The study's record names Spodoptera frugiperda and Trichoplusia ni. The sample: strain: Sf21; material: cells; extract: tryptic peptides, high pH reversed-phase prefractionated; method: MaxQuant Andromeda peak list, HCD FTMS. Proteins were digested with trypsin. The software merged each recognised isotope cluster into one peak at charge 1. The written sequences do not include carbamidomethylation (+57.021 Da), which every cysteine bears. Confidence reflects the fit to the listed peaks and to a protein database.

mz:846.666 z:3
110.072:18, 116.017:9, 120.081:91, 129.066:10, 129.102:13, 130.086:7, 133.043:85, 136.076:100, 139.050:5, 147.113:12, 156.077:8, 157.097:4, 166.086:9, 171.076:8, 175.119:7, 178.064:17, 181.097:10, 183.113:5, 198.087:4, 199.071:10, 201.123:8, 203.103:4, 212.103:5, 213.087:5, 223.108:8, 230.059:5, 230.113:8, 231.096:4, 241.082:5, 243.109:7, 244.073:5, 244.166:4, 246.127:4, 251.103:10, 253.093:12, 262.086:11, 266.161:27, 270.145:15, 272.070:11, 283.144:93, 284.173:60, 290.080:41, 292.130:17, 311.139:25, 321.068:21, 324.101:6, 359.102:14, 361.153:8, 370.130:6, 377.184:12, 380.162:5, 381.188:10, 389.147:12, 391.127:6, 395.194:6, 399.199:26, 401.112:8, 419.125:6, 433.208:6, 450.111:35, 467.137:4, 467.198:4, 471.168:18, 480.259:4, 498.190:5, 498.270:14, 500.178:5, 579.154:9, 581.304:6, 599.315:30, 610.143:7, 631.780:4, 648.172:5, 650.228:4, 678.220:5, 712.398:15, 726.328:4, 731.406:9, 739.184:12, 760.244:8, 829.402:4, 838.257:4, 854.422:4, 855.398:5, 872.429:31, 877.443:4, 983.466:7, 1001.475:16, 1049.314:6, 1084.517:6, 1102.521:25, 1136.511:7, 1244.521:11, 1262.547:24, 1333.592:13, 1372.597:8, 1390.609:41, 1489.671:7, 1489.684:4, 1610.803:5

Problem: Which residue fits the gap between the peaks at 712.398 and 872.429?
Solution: Gap 160.031: cysteine (C) with carbamidomethylation, residue mass 160.031.

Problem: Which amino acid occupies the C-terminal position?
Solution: K = lysine.

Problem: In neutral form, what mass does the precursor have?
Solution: A neutral mass of 2536.976 Da follows from (m/z − 1.00728) × 3.

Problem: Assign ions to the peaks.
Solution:
y1: 147.113
y2: 284.173
y3: 399.199
y4: 498.270
y5: 599.315
y6: 712.398
y7: 872.429
y8: 1001.475
y9: 1102.521
y10: 1262.547
y10(2+): 631.780
y11: 1333.592
y12: 1390.609
y13: 1489.684
b2: 311.139
b3: 471.168
b5: 760.244
b7: 1049.314
y1-H2O: 129.102
y1-NH3: 130.086
y2-H2O: 266.161
y3-H2O: 381.188
y4-H2O: 480.259
y5-H2O: 581.304
y7-H2O: 854.422
y7-NH3: 855.398
y8-H2O: 983.466
y9-H2O: 1084.517
y12-H2O: 1372.597
a2: 283.144
GA internal: 129.066
VG internal: 157.097
TV-H2O internal: 183.113
TV internal: 201.123
TE-CO internal: 203.103
TE-H2O internal: 213.087
TE internal: 231.096
CT-H2O internal: 244.073
DH internal: 253.093
CT internal: 262.086
CE-H2O internal: 272.070
CE internal: 290.080
CC internal: 321.068
YC internal: 324.101
CEV internal: 389.147
CTE internal: 391.127
ECE-H2O internal: 401.112
ECE internal: 419.125
CCE internal: 450.111
CECE internal: 579.154
CCEC internal: 610.143
imm H: 110.072
imm F: 120.081
imm C(cam): 133.043
imm Y: 136.076

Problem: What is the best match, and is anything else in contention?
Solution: FYCCECEVGACTECLTVDHK
Conf.: 99%

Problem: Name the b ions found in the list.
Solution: b2, b3, b5 and b7.